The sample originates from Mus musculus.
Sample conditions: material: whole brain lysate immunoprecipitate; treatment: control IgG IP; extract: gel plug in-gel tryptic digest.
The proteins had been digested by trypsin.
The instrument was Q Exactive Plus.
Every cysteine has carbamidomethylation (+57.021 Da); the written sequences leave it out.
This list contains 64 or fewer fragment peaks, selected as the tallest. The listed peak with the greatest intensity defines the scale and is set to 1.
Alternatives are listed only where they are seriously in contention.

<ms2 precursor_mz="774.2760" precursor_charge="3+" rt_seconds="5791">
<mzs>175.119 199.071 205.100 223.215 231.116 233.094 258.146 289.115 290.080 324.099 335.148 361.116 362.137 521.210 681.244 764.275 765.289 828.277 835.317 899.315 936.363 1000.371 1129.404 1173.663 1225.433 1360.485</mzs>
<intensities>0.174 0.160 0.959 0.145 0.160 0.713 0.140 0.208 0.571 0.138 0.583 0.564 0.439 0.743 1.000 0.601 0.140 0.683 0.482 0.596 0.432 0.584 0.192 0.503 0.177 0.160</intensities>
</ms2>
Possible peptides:
1. TMEFYCEACETAM(+15.99)CGECR (confidence 99%)
Chemical formula: C90H137N25O35S6
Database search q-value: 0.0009
From protein: Tripartite motif-containing protein 3 (Trim3, Q9R1R2)
Location: 122-139
Residues whose order the peaks leave open: T1-M2, F4-E7, A8-C9, G15-E16
Matched peaks: y1+ 175.119, y2+ 335.148, y4+ 521.210, y5+ 681.244, y6+ 828.277, y7+ 899.315, y8+ 1000.371, y9+ 1129.404, y11+ 1360.485, b2+ 233.094, b3+ 362.137, y6-CH4SO+ 764.275, y7-CH4SO+ 835.317, y8-CH4SO+ 936.363, y10-CH4SO+ 1225.433, a2+ 205.100, int(CE) 290.080, int(YC) 324.099, int(CEA) 361.116